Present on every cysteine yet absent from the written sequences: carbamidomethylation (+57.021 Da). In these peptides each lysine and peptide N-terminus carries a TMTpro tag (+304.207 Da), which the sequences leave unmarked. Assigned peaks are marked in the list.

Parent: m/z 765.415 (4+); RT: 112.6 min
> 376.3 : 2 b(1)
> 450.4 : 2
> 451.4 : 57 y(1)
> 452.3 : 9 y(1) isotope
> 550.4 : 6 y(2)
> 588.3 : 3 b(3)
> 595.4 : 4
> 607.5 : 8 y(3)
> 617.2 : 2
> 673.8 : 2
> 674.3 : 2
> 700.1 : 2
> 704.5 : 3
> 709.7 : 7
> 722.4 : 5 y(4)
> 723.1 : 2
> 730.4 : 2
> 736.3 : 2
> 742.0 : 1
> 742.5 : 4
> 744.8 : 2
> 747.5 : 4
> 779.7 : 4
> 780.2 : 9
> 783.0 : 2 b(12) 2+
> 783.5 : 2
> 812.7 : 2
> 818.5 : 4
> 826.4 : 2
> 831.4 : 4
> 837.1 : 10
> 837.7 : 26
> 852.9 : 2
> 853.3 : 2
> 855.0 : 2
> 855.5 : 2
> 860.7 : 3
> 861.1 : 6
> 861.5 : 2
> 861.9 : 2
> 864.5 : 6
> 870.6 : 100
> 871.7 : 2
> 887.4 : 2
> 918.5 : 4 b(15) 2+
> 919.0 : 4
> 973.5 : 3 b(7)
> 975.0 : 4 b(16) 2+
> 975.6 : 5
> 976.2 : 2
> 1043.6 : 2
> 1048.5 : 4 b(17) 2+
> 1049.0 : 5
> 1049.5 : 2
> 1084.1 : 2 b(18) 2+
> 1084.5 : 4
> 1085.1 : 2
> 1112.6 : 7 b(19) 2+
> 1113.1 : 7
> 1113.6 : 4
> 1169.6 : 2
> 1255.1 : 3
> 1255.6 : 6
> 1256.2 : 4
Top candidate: APDPSSNPYLAFSALLM(ox)AGLDGVK, 90%
PTMs: oxidation on M17
Formula: C126[13C]14H222N28[15N]4O41S
Intensity explained: 29%
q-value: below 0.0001
Taxon: Streptomyces formicae
Neutral mass: 3057.631 Da

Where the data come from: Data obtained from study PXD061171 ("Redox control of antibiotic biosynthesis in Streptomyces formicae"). The sample was obtained from Streptomyces formicae. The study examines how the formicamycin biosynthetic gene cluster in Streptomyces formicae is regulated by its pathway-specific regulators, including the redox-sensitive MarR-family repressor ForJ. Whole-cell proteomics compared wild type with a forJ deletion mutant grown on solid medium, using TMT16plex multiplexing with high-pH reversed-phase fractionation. The sample: material: whole-cell biomass; medium: SFM agar; time: 5 days growth. The proteins were cleaved with trypsin. Data were collected with CID fragmentation on Orbitrap Eclipse. Expect fragment mass errors of up to 0.5 m/z.